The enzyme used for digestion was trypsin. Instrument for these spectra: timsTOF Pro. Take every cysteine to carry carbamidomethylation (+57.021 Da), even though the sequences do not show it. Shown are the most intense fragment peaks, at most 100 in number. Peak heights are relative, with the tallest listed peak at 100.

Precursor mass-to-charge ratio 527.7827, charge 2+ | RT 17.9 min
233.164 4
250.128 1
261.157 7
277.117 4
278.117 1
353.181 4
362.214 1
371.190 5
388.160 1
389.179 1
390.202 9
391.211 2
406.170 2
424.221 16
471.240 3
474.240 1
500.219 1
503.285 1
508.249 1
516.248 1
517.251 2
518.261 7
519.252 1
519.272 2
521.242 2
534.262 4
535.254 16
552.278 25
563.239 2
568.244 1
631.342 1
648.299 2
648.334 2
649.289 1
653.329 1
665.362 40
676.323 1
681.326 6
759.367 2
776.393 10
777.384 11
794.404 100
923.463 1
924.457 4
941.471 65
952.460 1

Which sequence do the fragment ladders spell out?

From precursor m/z 527.7827 and charge 2+, the neutral mass comes to 1053.551 Da.

y ions, from the C-terminus, starting at water plus a proton (19.018):
y? 424.221: +405.203 = a gap that this step does not resolve
y? 552.278: +128.057 = Q
y? 665.362: +113.084 = L/I
y? 941.471: +276.109 = perhaps E + F (order unknown)
The last y ion falls 113.09 short of MH+, which corresponds to L/I

In the b series, reading runs from the N-terminus and begins at a proton (1.007):
b2 261.157: +260.150 = perhaps F + L/I (order unknown)
b3 390.202: +129.045 = E
b4 503.285: +113.083 = L/I
b5 631.342: +128.057 = Q
b6 794.404: +163.062 = Y
Gap between the last b ion and the whole peptide (MH+, less water): 242.14 = perhaps E + L/I, or K + N (order unknown)

Given the precursor mass, the b ion at 261.157 and the y ion at 941.471 break bonds that are 147.06 apart: F

Sequence with mass gaps: LFELQY{242.14}. Leu and Ile weigh the same, so both are written L.

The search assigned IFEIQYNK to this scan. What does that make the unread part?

NK accounts for the 242.14 gap (calc. 242.138).
Total: 1053.549 Da calculated, 1053.551 Da from the precursor.

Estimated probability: 99%
Assignments: y3 424.221, y4 552.278, y5 665.362, y7 941.471, y7++ 471.240, b2 261.157, b3 390.202, b4 503.285, b5 631.342, b6 794.404, y4-H2O 534.262, y4-NH3 535.254, y5-NH3 648.334, y7-H2O 923.463, y7-NH3 924.457, b6-H2O 776.393, b6-NH3 777.384, a2 233.164, prec-NH3++ 519.272, internal FE 277.117, internal EIQ-H2O 353.181, internal EIQ 371.190, internal QYN 406.170, internal FEIQ 518.261, internal IQYN 519.252